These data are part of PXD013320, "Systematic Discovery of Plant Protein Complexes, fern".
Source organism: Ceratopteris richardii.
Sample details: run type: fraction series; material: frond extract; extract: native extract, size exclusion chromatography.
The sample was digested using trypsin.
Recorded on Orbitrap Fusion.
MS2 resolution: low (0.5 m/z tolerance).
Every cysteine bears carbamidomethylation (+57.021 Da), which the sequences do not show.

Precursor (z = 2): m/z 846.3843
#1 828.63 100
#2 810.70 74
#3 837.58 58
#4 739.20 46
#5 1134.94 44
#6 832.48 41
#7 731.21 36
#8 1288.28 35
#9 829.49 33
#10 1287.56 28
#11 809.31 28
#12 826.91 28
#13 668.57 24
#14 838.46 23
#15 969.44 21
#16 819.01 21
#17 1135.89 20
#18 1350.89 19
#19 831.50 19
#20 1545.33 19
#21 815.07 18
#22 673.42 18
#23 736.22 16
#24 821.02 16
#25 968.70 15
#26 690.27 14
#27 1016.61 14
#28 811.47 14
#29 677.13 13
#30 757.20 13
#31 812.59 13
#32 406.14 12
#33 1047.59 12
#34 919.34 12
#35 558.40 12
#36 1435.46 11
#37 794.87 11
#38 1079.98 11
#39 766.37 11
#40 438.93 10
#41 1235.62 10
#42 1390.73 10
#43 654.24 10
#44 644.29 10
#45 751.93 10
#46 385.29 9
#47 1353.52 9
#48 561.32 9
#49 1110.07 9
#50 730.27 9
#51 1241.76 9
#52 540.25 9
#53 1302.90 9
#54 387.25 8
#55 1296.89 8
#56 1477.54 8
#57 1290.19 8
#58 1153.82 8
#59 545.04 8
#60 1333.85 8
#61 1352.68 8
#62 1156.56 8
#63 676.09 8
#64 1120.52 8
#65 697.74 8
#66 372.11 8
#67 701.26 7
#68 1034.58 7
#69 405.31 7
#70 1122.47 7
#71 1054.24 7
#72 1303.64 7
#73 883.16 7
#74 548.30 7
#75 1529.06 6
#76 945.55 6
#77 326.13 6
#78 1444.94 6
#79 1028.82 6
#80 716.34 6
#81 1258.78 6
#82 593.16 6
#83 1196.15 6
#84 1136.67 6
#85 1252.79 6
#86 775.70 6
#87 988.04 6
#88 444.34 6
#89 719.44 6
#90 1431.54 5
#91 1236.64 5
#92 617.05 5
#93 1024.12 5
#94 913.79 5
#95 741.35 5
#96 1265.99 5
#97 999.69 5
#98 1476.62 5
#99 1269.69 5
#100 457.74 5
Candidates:
1) DVQNTSEELDGVEEK, confident, 99%
Modifications: none
Formula: C68H110N18O32
Calculated mass: 1690.7534 Da
Precursor mass error: +0.4 ppm
Matched intensity: 18%
Cleavages seen: 7 of 14
From protein: AIG1-type G domain-containing protein (KP509_01G052900, A0A8T2VGX8)
Taxon: Ceratopteris richardii
Observed mass: 1690.754 Da
Matched peaks: 326.13 is b3-NH3 | 387.25 is y3-H2O | 405.31 is y3 | 540.25 is b5-H2O | 558.40 is b5 | 561.32 is y5 | 739.20 is y13 2+ | 757.20 is b7-NH3 | 837.58 is precursor-H2O 2+ | 1016.61 is b9 | 1047.59 is y9 | 1235.62 is y11 | 1236.64 is y11 13C | 1269.69 is b12-H2O | 1287.56 is b12 | 1477.54 is y13